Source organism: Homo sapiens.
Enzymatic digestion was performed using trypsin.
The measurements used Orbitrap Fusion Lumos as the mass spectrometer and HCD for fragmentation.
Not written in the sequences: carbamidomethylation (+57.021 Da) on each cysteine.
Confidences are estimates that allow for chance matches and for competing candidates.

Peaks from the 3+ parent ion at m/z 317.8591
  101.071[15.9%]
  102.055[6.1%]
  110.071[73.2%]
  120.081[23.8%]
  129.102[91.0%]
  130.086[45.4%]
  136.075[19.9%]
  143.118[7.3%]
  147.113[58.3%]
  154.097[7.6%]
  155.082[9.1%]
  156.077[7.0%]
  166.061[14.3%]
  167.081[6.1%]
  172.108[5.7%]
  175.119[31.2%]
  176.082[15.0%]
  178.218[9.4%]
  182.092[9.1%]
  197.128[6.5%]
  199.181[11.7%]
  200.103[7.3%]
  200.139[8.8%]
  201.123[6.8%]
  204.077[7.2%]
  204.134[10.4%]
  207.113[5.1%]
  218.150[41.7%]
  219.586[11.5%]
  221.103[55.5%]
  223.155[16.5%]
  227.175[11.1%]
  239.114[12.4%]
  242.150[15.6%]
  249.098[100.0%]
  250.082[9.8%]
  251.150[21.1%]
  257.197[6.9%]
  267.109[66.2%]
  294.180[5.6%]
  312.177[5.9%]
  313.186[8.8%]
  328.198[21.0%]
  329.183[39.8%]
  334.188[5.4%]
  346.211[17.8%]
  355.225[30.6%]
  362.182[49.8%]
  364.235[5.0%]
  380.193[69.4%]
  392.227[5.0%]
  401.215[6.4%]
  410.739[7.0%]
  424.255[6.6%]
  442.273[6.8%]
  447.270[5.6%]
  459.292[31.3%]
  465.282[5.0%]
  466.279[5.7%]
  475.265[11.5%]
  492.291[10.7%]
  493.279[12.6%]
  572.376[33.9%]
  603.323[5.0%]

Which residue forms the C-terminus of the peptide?
Lysine, i.e. K.

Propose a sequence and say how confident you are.
LEHLLQAK [99%]

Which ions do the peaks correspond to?
101.071 -> Q immonium | 102.055 -> E immonium | 110.071 -> H immonium | 129.102 -> y(1)-H2O | 130.086 -> y(1)-NH3 | 147.113 -> y(1) | 172.108 -> internal QA-CO | 199.181 -> internal LL-CO | 200.103 -> internal QA | 200.139 -> y(2)-H2O | 201.123 -> y(2)-NH3 | 218.150 -> y(2) | 223.155 -> internal HL-CO | 227.175 -> internal LL | 239.114 -> internal EH-CO | 242.150 -> internal LQ | 249.098 -> internal EH-H2O | 251.150 -> internal HL | 267.109 -> internal EH | 313.186 -> internal LQA | 328.198 -> y(3)-H2O | 329.183 -> y(3)-NH3 | 346.211 -> y(3) | 355.225 -> y(6)++ | 362.182 -> b(3)-H2O | 364.235 -> internal HLL | 380.193 -> b(3) | 410.739 -> y(7)-H2O++ | 459.292 -> y(4) | 465.282 -> a(4) | 475.265 -> b(4)-H2O | 492.291 -> internal HLLQ | 493.279 -> b(4) | 572.376 -> y(5)

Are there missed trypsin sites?
No missed sites.

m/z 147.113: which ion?
m/z 147.113 is identified as y(1), representing the last residue (K), charge 1+.